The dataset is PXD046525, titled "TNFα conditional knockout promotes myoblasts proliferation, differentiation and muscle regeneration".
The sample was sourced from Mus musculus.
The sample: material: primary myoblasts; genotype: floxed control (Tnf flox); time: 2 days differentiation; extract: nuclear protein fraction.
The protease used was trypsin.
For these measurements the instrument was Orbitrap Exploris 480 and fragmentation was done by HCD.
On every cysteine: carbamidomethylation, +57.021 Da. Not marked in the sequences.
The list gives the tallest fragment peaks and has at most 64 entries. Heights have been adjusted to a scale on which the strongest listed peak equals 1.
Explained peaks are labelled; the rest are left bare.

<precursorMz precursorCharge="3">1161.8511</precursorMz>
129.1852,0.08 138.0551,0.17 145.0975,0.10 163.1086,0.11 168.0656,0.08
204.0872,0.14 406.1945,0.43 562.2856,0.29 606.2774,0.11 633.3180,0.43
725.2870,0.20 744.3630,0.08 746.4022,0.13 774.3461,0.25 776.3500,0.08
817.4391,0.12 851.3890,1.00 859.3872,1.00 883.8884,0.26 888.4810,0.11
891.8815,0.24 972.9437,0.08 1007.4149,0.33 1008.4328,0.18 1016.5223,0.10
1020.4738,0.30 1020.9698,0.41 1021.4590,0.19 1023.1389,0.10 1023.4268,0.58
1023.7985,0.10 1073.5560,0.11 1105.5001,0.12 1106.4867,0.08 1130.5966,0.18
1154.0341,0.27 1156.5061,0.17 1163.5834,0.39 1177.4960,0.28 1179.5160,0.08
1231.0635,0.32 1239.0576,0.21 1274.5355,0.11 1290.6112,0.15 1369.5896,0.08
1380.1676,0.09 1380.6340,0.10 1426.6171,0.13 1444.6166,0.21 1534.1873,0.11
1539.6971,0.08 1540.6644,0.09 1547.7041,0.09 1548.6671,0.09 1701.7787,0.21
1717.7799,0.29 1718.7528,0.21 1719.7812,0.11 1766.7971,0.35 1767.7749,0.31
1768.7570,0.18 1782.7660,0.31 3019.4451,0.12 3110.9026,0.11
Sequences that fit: no reliable match
Neutral mass: 3482.531 Da